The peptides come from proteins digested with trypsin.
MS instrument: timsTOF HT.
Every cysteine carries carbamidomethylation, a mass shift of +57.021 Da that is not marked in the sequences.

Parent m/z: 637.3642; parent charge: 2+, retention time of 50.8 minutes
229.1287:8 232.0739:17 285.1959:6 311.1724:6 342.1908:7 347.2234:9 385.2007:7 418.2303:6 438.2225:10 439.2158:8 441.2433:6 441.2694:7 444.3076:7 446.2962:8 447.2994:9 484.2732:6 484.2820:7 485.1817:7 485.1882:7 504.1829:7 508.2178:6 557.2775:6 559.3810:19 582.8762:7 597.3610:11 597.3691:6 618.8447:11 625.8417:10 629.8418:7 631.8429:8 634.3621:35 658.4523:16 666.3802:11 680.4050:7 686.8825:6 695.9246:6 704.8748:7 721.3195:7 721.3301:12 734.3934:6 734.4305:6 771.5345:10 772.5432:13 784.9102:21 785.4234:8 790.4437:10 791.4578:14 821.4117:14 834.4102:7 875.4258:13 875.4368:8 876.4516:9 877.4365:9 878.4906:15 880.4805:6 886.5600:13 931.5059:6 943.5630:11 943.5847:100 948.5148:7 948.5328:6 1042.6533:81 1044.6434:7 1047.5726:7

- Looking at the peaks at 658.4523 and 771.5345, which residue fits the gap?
  Taking the difference yields 113.0822, in agreement with leucine or isoleucine (L/I), residue mass 113.0841.

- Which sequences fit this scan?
  ACVGDLVIVSIK
Confidence: 99%
Other contenders: none close

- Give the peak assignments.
  y3 (347.22), y4 (446.30), y5 (559.38), y6 (658.45), y7 (771.53), y8 (886.56), y9 (943.58), y10 (1042.65), b2 (232.07), b5-18 (485.18), internal DLVI (441.27)

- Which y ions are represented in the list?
  y3, y4, y5, y6, y7, y8, y9 and y10.

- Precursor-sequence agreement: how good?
  The expected m/z is 637.3629, making the error +2.1 ppm.

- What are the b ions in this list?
  b2.

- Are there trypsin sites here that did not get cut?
  No.